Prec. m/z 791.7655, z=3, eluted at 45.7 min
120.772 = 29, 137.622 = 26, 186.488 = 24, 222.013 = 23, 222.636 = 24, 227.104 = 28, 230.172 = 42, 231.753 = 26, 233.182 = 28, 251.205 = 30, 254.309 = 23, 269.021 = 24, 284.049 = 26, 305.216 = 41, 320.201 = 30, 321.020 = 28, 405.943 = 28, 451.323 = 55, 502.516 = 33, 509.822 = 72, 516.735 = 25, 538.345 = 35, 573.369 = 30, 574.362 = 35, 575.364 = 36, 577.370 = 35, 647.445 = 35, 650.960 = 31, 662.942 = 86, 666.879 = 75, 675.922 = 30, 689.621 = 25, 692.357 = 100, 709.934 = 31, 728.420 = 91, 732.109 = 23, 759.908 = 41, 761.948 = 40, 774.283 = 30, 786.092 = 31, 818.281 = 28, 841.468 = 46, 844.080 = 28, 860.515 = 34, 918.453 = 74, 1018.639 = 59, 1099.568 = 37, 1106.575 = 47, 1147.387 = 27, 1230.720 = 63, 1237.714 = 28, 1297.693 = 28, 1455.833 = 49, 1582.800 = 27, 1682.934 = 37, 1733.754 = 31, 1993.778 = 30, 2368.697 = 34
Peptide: (tmtpro)-NSGEPEPQPDSQRPVK(tmtpro)
Match confidence: 0.90
Close rivals: none close
Mods: a TMTpro tag on the N-terminus and a TMTpro tag on K16; Molecular formula: C89[13C]14H167N25[15N]4O34; Theoretical neutral mass: 2372.2581 Da; Precursor mass error: +7.0 ppm; Matched intensity: 32%; Protein's organism: Mus musculus; Measured neutral mass: 2372.275 Da; Order taken from the database: N1-E4, P5-E6, P7-Q8, P9-D10, S11-R13, P14-V15
Labelled peaks: 305.216 = intact tag, 451.323 = y1, 509.822 = y6++, 647.445 = y3, 692.357 = b4, 728.420 = y10++, 786.092 = parent-NH3+++, 841.468 = y12++, 918.453 = b6, 1018.639 = y6, 1230.720 = y8, 1455.833 = y10

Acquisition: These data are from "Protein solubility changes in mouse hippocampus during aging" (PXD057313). Species sampled: Mus musculus. Digestion enzyme: trypsin. Fragmentation by HCD; spectra measured on Orbitrap Exploris 480.